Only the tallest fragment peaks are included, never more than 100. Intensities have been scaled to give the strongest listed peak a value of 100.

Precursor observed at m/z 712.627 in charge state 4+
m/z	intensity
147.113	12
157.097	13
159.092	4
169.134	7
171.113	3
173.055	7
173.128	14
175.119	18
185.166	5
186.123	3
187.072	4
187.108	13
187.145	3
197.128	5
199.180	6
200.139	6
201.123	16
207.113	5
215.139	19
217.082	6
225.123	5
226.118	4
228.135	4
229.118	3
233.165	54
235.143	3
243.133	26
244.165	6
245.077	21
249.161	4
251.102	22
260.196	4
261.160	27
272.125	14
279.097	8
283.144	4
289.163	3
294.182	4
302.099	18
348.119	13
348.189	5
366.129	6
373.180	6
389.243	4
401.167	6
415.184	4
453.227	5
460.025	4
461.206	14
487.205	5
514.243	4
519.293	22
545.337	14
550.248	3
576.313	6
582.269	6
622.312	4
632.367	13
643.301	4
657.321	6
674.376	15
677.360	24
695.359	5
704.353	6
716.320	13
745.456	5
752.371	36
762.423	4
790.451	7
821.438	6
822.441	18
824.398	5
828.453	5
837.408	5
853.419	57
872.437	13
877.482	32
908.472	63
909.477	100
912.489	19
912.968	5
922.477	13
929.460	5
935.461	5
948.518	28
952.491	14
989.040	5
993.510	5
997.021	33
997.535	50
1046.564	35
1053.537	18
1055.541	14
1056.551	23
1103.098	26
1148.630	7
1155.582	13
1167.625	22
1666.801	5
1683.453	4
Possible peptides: {"VGDEIEIVGIRPTQK(+58.01)TTVTGIEMFR": "65%", "other": "35%"}
Neutral mass: 2846.479 Da
Matched peaks: b2 at 157.097 | y1 at 175.119 | b3 at 272.125 | internal GDE at 302.099 | b4 at 401.167 | internal GDEI at 415.184 | y3 at 453.227 | internal DEIE at 487.205 | b5 at 514.243 | y4 at 582.269 | b6 at 643.301 | y5 at 695.359 | y6 at 752.371 | y7 at 853.419 | y8-NH3 at 935.461 | b17²⁺ at 948.518 | y8 at 952.491 | b18-H2O²⁺ at 989.040 | y17²⁺ at 997.021 | y18²⁺ at 1046.564 | y9 at 1053.537 | y19²⁺ at 1103.098 | y20²⁺ at 1167.625

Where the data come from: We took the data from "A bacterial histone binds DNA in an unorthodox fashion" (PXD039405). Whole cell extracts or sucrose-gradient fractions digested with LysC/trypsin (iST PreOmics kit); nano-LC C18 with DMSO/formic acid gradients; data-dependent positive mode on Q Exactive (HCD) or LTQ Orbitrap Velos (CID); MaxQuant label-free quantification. Sample details: organism: Bdellovibrio bacteriovorus; material: cells; extract: whole cell extract; method: Q Exactive, HCD, 120 min gradient. Digested with trypsin. Fragmentation mode: HCD.